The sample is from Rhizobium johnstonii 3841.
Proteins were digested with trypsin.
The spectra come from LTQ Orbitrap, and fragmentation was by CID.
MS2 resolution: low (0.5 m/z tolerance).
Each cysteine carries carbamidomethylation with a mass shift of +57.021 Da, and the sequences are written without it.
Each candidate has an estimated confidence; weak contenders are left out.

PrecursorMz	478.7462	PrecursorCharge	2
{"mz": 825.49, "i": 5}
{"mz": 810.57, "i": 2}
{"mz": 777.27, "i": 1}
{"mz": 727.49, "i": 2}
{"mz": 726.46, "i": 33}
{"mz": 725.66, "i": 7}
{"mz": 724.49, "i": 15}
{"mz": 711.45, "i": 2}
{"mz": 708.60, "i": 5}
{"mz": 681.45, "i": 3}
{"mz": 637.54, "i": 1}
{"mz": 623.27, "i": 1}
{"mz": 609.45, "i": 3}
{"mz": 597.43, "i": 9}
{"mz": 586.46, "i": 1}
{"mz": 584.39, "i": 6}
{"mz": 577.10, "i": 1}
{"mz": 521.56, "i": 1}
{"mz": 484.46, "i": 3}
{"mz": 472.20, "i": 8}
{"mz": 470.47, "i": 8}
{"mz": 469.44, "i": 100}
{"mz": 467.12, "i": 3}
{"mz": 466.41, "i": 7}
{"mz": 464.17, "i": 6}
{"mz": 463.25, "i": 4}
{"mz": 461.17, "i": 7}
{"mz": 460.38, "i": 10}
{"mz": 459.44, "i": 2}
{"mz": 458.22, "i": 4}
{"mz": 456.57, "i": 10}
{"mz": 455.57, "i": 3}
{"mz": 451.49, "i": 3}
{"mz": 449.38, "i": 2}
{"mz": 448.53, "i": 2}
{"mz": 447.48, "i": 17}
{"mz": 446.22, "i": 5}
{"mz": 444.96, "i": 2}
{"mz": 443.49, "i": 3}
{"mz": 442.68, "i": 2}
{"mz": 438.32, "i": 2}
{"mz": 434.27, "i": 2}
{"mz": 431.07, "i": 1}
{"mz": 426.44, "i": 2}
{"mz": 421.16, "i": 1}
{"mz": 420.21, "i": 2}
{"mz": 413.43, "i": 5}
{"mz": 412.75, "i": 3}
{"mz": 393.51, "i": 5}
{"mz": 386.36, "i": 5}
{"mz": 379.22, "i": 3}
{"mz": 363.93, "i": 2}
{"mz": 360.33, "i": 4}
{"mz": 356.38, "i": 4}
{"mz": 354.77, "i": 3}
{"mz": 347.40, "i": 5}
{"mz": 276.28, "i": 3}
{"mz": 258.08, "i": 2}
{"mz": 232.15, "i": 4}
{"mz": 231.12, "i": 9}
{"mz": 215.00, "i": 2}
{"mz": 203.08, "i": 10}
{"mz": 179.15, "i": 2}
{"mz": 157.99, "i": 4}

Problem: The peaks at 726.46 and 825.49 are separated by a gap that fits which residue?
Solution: With a residue mass of 99.07, valine (V) matches the gap of 99.03.

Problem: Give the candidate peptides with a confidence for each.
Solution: MVEIAHEK (confidence 0.99)

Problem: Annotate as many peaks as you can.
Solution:
203.08,a2+
231.12,b2+
276.28,y2+
360.33,b3+
466.41,y4-H2O+
469.44,precursor-H2O++
484.46,y4+
597.43,y5+
681.45,b6+
726.46,y6+
727.49,y6+ iso1
825.49,y7+